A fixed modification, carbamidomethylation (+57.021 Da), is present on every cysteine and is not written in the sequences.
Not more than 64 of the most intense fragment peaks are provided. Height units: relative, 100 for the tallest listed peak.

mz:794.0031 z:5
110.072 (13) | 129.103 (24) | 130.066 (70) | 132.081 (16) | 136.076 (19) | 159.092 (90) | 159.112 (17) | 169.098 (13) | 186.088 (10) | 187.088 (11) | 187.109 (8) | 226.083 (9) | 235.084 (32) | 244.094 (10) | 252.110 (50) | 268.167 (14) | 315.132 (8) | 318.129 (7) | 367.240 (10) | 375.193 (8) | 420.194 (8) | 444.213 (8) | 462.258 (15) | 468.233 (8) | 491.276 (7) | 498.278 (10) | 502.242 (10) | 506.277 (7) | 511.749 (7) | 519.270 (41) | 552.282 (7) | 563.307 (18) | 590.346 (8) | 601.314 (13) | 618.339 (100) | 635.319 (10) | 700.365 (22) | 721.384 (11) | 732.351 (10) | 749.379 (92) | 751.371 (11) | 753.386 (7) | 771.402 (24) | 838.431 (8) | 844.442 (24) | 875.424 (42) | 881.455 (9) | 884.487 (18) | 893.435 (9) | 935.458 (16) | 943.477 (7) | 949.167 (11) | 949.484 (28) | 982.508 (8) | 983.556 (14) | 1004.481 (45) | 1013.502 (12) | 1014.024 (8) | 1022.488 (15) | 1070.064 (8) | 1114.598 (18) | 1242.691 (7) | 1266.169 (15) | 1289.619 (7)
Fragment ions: immonium H = 110.072 | immonium Y = 136.076 | immonium W = 159.092 | int(SV-CO) = 159.112 | int(PA) = 169.098 | int(AN) = 186.088 | int(SV) = 187.109 | int(NE-H2O) = 226.083 | b2-NH3 = 235.084 | int(NE) = 244.094 | b2 = 252.110 | int(PAV) = 268.167 | int(ANE) = 315.132 | int(MW) = 318.129 | b7²⁺ = 375.193 | y4 = 462.258 | b8²⁺ = 468.233 | a5 = 491.276 | int(PAVVM) = 498.278 | b5-NH3 = 502.242 | int(PASHL) = 506.277 | b9²⁺ = 511.749 | b5 = 519.270 | b10-H2O²⁺ = 552.282 | y5 = 563.307 | a6 = 590.346 | b6-NH3 = 601.314 | b6 = 618.339 | int(PASHLE) = 635.319 | y6 = 700.365 | a7 = 721.384 | b7-NH3 = 732.351 | b7 = 749.379 | y7-H2O = 753.386 | y7 = 771.402 | y23³⁺ = 844.442 | y8 = 884.487 | b8 = 935.458 | y9 = 983.556 | b9-H2O = 1004.481 | b9 = 1022.488 | y19²⁺ = 1070.064 | y10 = 1114.598 | y11 = 1242.691 | b12-NH3 = 1289.619
Best candidate: NHPAVVMWSVANEPASHLESAGYYLKMVIAHTKSLD
Confidence: high, 99%
Formula: C178H273N47O52S2; Calculated monoisotopic mass: 3964.9604 Da; Bonds covered: 16 of 35; Observed mass: 3964.979 Da

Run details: organism=Homo sapiens. Peptide fragmentation: HCD.